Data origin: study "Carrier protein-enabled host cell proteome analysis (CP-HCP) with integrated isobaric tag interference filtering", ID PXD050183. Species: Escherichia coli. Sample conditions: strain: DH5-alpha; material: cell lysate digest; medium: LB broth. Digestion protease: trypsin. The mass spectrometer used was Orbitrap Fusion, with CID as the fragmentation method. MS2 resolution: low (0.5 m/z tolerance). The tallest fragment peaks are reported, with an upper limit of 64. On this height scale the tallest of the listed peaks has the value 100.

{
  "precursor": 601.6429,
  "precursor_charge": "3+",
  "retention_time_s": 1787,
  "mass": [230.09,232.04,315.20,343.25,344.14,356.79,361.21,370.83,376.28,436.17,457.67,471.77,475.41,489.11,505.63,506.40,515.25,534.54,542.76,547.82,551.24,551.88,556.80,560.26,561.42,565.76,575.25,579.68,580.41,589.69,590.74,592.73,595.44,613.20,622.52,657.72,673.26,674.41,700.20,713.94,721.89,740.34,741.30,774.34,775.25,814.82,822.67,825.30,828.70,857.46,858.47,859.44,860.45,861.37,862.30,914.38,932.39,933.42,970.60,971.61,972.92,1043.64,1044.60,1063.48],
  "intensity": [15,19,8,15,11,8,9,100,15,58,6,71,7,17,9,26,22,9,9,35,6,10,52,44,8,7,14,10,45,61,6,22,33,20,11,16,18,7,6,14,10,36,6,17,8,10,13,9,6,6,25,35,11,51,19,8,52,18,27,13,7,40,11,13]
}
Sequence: [TMT6plex]-MLEHMASTLAQGER [confident]
Chemical formula: C72[13C]4H128N21[15N]O24S2
Precursor error: +2.8 ppm
Bonds covered: 8 of 13
Species: Escherichia coli
Precursor neutral mass: 1801.907 Da
Stretches of unproven order: M1-H4, Q11-E13
Peak assignments:
- 370.83: b4++
- 471.77: b6++
- 436.17: b5++
- 556.80: b8-H2O++
- 932.39: y9
- 861.37: y8
- 560.26: y5
- 740.34: b4
- 506.40: b7-H2O++
- 515.25: b7++
- 862.30: y8 M+1
- 933.42: y9 M+1
- 673.26: y6
- 774.34: y7
- 489.11: y4
- 657.72: b10++
- 575.25: a3
- 1063.48: y10
- 622.52: b9++
- 814.82: b13++
- 721.89: y13++ or b11++
- 361.21: y3 or b1
- 561.42: y5 M+1
- 775.25: y7 M+1
- 674.41: y6 M+1
- 565.76: b8++
- 457.67: y9-H2O++